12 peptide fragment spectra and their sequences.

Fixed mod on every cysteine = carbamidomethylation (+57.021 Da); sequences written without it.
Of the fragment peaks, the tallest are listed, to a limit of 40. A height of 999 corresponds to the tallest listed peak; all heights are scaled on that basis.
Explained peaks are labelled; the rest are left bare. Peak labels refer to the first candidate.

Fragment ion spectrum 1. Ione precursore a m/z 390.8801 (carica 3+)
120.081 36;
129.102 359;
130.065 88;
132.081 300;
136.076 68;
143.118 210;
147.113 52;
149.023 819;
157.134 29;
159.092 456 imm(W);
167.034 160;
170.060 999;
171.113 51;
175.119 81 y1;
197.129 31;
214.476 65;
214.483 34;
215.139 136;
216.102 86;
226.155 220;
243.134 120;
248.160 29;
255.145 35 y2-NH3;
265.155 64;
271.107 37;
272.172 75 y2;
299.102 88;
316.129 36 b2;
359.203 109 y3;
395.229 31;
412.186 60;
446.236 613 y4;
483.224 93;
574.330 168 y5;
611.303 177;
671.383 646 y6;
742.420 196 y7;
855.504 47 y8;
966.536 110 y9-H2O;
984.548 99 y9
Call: WELAPKSSPR, high, 99%
PTMs: none; Precursor mass error: -0.7 ppm; Measured neutral mass: 1169.618 Da

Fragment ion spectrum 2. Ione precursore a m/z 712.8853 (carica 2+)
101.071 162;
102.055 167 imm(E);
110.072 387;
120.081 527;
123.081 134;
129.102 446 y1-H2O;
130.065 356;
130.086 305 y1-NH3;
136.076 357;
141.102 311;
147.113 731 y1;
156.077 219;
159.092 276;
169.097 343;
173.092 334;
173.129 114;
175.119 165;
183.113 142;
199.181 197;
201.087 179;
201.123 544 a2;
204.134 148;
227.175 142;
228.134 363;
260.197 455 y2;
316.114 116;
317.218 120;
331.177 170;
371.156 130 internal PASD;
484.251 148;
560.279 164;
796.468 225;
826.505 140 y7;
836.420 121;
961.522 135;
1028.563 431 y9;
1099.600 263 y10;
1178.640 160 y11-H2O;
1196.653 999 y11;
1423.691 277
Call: DLPASDNPELLLK, high, 99%
PTMs: none; Precursor mass error: +0.1 ppm; Measured neutral mass: 1423.756 Da

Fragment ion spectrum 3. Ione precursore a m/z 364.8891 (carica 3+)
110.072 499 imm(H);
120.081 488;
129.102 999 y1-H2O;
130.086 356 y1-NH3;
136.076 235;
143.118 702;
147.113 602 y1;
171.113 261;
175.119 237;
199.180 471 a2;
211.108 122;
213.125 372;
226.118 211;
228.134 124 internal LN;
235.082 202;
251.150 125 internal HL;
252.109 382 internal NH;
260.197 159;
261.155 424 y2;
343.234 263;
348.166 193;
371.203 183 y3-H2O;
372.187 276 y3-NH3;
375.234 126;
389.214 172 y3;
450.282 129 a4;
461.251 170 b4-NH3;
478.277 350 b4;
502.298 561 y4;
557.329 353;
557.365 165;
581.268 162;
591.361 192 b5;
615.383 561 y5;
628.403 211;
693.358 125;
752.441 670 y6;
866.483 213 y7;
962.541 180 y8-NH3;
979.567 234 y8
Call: ILNHLIQNK, high, 99%
PTMs: none; Precursor mass error: +0.3 ppm; Measured neutral mass: 1091.645 Da

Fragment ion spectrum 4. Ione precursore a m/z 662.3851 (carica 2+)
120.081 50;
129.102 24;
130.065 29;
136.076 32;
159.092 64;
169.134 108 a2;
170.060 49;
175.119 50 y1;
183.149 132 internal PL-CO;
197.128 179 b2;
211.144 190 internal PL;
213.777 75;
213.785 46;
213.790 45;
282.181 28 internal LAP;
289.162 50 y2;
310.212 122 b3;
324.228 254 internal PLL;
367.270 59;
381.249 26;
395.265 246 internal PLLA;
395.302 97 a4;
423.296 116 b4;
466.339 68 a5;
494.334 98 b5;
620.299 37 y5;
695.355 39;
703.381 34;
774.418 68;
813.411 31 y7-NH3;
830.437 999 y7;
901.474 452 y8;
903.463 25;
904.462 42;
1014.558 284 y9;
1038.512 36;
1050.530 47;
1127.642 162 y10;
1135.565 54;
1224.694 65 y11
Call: VPLLAPITTENR, high, 99%
PTMs: none; Precursor mass error: -0.1 ppm; Measured neutral mass: 1322.756 Da

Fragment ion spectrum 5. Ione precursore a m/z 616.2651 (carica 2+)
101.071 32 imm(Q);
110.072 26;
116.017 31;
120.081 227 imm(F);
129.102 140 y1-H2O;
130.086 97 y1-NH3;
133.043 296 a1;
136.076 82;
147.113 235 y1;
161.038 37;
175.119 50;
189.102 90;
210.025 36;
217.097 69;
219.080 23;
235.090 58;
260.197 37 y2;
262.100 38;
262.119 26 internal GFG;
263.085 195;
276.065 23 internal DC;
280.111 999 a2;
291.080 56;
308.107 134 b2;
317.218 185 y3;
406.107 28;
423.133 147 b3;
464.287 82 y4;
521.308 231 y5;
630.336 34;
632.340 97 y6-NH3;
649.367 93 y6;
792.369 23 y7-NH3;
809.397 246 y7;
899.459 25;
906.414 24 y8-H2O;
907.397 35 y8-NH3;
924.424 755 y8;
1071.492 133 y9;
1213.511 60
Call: CFDCQGFGLK, high, 99%
PTMs: only the fixed ones; Precursor mass error: -0.4 ppm; Measured neutral mass: 1230.516 Da

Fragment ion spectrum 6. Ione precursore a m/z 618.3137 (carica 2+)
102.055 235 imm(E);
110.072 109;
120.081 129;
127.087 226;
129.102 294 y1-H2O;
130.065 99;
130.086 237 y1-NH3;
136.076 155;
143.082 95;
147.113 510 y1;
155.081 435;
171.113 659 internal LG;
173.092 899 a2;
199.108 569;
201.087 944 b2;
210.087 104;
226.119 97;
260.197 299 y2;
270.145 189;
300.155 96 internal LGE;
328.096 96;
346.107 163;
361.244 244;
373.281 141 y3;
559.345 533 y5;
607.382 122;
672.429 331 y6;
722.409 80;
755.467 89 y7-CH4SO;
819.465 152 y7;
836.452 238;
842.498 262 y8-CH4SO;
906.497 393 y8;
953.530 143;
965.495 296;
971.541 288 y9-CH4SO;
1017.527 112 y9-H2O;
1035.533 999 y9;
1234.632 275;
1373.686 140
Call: AEESM(ox)LGEILK, high, 99%
PTMs: oxidation on M5; Precursor mass error: +1.1 ppm; Measured neutral mass: 1234.613 Da

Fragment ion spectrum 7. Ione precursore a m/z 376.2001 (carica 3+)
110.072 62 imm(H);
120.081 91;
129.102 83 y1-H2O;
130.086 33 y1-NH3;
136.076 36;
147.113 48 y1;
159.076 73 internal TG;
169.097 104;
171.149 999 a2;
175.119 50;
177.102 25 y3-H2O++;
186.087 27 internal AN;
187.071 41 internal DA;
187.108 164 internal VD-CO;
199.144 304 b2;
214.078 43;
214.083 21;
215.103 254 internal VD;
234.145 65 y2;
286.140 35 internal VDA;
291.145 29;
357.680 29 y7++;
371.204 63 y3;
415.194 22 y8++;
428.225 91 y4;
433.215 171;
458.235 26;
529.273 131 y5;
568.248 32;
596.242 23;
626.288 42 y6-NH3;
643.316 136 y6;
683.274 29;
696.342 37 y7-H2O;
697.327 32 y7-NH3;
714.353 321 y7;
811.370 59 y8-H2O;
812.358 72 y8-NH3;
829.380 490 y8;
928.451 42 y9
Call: VVVDANTGHSK, high, 99%
PTMs: none; Precursor mass error: +0.6 ppm; Measured neutral mass: 1125.578 Da

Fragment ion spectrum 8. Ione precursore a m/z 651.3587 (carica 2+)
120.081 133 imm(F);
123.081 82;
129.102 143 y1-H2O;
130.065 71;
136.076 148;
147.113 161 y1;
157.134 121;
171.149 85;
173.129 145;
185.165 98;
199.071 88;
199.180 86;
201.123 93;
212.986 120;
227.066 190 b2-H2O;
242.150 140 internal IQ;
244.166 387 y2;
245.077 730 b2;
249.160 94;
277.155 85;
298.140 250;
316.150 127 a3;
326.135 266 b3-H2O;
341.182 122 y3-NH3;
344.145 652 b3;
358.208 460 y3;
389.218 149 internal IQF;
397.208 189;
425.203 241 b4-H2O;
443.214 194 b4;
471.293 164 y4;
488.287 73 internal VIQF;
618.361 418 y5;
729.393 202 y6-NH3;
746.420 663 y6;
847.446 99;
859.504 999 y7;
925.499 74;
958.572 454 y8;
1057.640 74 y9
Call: EDVVIQFINPK, high, 99%
PTMs: none; Precursor mass error: +0.1 ppm; Measured neutral mass: 1300.703 Da

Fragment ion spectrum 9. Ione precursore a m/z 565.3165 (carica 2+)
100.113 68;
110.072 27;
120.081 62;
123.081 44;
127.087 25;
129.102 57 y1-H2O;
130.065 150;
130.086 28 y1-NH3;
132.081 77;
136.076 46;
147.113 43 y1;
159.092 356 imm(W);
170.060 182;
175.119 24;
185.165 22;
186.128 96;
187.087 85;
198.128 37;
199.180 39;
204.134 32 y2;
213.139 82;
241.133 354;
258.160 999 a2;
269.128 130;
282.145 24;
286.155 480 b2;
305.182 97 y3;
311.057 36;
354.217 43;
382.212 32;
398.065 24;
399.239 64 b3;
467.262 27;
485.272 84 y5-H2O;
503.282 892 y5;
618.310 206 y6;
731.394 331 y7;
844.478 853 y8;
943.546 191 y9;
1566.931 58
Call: WVILDPTTGK, high, 99%
PTMs: none; Precursor mass error: +0.5 ppm; Measured neutral mass: 1128.618 Da

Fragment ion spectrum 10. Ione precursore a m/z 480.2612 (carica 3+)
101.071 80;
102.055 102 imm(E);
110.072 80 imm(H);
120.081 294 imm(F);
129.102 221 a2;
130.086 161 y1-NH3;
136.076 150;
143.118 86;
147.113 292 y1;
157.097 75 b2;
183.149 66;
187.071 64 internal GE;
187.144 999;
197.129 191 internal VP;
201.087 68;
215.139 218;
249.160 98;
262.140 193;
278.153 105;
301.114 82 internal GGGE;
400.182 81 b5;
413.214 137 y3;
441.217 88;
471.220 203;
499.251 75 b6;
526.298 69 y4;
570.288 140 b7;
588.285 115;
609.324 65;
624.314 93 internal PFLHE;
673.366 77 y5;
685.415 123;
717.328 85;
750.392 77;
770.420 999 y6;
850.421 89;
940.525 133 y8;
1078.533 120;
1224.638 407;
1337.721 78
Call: VGGGEVAVPFLHEK, high, 99%
PTMs: none; Precursor mass error: +0.1 ppm; Measured neutral mass: 1437.762 Da

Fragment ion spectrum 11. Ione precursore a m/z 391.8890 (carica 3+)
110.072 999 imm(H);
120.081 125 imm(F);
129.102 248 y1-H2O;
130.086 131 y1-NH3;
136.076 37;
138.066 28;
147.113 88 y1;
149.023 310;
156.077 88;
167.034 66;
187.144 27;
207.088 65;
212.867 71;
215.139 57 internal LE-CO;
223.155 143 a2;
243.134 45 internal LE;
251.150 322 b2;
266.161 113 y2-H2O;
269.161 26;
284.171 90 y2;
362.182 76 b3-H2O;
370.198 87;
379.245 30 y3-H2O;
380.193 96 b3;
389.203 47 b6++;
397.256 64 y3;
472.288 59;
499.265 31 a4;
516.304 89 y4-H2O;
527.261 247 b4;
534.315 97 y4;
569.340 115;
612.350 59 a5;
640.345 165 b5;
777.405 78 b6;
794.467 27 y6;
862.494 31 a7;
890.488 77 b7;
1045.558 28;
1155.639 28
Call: HLEFIHLHK, high, 99%
PTMs: none; Precursor mass error: -0.2 ppm; Measured neutral mass: 1172.645 Da

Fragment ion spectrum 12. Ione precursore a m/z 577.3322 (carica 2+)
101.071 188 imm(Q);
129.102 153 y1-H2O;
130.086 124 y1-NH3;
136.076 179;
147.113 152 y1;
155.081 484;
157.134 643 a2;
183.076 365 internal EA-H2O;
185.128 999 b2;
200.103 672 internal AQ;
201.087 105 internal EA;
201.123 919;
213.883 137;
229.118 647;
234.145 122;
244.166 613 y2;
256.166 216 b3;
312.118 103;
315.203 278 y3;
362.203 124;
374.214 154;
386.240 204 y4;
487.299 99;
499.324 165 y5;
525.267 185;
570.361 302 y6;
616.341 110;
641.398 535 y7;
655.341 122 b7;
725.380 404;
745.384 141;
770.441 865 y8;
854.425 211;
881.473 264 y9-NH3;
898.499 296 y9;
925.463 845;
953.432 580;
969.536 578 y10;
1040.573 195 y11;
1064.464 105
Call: LAAQEAALAAPK, high, 99%
PTMs: none; Precursor mass error: -0.4 ppm; Measured neutral mass: 1152.650 Da

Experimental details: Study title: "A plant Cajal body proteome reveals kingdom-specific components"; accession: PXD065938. The sample was sourced from Nicotiana benthamiana. The digesting enzyme was trypsin. Processing: isotope clusters collapsed and converted to charge 1; other peaks left as measured.